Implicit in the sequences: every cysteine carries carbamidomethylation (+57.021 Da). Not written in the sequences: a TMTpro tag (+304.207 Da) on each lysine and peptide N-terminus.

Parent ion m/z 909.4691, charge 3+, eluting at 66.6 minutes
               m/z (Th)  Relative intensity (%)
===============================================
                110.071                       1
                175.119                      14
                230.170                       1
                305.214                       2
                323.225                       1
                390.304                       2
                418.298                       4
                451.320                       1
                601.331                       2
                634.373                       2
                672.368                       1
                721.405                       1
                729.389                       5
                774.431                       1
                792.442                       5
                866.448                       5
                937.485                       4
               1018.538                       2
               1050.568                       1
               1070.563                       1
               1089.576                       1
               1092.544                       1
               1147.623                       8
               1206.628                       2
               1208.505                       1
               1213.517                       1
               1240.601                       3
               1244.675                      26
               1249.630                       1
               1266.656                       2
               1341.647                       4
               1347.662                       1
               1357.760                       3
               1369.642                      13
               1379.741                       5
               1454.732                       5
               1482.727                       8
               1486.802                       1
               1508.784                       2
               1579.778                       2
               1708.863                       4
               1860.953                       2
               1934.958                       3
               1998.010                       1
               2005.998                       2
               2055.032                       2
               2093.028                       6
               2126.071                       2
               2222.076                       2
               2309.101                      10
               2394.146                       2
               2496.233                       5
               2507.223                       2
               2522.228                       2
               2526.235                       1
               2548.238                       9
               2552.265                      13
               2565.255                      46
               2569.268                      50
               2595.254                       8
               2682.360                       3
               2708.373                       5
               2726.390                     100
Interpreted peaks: 2726.390 (precursor+), 1244.675 (y12+), 175.119 (y1+), 2552.265 (b22+), 1369.642 (b10+), 2309.101 (y22+), 1147.623 (y11+), 1482.727 (b11+), 2093.028 (y20+), 866.448 (y8+), 729.389 (y7+), 792.442 (b5+), 1454.732 (a11+), 937.485 (y9+), 1341.647 (a10+), 1708.863 (y16+), 418.298 (b1+), 1240.601 (b9+), 1934.958 (y18+), 1357.760 (y13+), 601.331 (y5+), 1579.778 (b12+), 2126.071 (b18+), 1860.953 (b15+), 2222.076 (y21+), 305.214 (tag ion), 390.304 (a1+), 1018.538 (b7+), 634.373 (b3+), 2005.998 (y19+), 2055.032 (b17+), 1998.010 (b16+), 110.071 (immonium H), 1050.568 (y10+), 721.405 (b4+), 1486.802 (y14+), 672.368 (y6+), 1089.576 (b8+), 774.431 (b5-H2O+)
Plausible peptides:
1) ISESAPEAEELPPIAHGAPITDR, carrying a sodium ion in place of a proton (+21.982 Da) at an undetermined site	90%
From protein: Protein IMPACT (Impact, Q5GFD9); Residues: 158-180; Taxon: Rattus norvegicus; Precursor neutral mass: 2725.385 Da

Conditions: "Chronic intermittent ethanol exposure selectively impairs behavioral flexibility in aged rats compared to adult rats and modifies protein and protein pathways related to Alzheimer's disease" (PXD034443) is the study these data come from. The sample comes from Rattus norvegicus. Conditions of this sample: material: hippocampus; time: aged (70 weeks old at start); tmt mix: ethanol gavage and water gavage rats; fraction: 12. Proteolysis: trypsin. The spectra were recorded on Q Exactive HF.